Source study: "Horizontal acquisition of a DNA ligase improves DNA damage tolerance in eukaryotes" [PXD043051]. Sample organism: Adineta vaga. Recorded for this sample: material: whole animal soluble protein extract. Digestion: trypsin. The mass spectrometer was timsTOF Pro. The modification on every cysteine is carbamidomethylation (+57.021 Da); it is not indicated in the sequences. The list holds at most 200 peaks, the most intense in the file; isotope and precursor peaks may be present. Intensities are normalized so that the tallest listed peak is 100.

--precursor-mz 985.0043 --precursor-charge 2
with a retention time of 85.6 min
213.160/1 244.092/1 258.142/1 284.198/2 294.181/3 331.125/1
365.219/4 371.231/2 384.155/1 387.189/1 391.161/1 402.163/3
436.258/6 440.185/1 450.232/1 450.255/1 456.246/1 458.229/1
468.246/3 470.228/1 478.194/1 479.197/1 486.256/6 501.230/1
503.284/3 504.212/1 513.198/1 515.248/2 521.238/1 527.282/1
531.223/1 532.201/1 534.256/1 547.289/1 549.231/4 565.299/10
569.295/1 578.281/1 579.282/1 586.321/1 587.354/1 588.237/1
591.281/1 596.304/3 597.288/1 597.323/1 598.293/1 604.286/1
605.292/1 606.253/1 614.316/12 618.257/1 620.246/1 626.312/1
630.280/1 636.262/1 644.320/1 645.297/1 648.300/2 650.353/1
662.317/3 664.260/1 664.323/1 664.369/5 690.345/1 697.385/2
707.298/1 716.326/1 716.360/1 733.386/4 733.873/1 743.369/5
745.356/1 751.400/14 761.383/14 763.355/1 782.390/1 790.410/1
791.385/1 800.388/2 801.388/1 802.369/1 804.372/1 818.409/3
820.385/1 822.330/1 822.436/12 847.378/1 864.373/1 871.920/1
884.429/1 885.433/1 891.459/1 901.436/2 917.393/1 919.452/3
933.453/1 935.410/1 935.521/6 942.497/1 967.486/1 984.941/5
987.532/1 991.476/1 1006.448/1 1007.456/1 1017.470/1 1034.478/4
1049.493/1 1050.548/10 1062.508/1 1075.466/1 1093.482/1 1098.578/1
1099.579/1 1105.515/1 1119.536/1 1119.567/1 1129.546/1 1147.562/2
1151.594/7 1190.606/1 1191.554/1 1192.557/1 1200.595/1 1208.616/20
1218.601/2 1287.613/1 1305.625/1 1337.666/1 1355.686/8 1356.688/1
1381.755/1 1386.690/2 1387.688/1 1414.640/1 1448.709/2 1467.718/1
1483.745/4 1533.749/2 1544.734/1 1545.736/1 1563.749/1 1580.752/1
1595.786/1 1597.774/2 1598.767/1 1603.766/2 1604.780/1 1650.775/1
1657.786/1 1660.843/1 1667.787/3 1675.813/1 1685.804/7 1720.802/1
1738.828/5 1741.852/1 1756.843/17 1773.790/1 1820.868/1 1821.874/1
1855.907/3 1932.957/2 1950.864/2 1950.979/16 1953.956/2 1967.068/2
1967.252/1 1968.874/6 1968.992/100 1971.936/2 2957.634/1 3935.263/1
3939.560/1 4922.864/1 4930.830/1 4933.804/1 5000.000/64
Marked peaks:
y2 +FK: 294.181
y3 +A: 365.219
y4 +A: 436.258
y5 +E: 565.299
y6 +V: 664.369
y7 +S: 751.400
y8 +A: 822.436
y9 +L: 935.521
y10 +D: 1050.548
y11 +T: 1151.594
y12 +G: 1208.616
y13 +F: 1355.686
y14 +Q: 1483.745
y16 +SD: 1685.804
y17 +A: 1756.843
y18 +V: 1855.907
b2 +LV: 213.160
b3 +A: 284.198
b4 +S: 371.231
b5 +D: 486.256
b6 +Q: 614.316
b7 +F: 761.383
b8 +G: 818.409
b9 +T: 919.452
b10 +D: 1034.478
b11 +L: 1147.562
b12 +A: 1218.601
b13 +S: 1305.625
b15 +VE: 1533.749
b17 +AA: 1675.813
y5-H2O: 547.289
y7-H2O: 733.386
y12-H2O: 1190.606
y13-H2O: 1337.666
y15-H2O: 1580.752
y16-H2O: 1667.787
y17-H2O: 1738.828
b5-H2O: 468.246
b6-H2O: 596.304
b6-NH3: 597.288
b7-H2O: 743.369
b8-H2O: 800.388
b9-H2O: 901.436
b11-H2O: 1129.546
b12-H2O: 1200.595
b13-H2O: 1287.613
b14-H2O: 1386.690
a6: 586.321
a8: 790.410
a9: 891.459
a11: 1119.567
p: 1968.992
internal-DQ: 244.092
internal-SDQ: 331.125
internal-GTDL: 387.189
internal-DQF: 391.161
internal-ASDQ: 402.163
internal-SDQF: 478.194
internal-SDQF M+1: 479.197
b6-NH3 M+1: 598.293
b8-H2O M+1: 801.388
y13 M+1: 1356.688
b14-H2O M+1: 1387.688
Proposed peptide: LVASDQFGTDLASVEAAFK (very strong)
Calculated monoisotopic mass: 1967.9840 Da
Matched intensity: 63%
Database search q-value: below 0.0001
Neutral mass: 1967.994 Da